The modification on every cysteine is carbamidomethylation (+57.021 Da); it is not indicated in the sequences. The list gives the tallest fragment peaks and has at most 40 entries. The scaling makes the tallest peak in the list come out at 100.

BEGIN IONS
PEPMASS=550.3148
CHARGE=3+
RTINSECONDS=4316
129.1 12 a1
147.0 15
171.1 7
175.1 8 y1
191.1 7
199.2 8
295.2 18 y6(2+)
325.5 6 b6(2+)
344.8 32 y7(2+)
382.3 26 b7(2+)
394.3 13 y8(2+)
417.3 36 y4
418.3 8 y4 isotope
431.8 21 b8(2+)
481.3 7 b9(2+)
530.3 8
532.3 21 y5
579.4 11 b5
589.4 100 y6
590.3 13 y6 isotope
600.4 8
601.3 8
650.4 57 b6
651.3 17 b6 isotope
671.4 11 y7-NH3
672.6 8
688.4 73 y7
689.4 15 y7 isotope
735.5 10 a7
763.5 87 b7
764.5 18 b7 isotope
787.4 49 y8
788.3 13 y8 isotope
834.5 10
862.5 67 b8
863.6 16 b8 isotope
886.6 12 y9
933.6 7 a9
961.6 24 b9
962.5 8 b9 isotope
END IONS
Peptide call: RFGFAALVVVGDGKGR [firm, 99%]
Modifications: none
Monoisotopic mass: 1647.9209 Da
Error: +1.0 ppm
Matched intensity: 91%
Bonds covered: 9 of 15
Measured neutral mass: 1647.923 Da

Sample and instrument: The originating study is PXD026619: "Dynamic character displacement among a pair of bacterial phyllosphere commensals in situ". Species in the dataset: Rhizobium sp. Leaf68 and Sphingomonas sp. Leaf257. Cleavage enzyme: trypsin. Data were collected with HCD fragmentation on Orbitrap Fusion. Expect fragment mass errors of up to 0.5 m/z.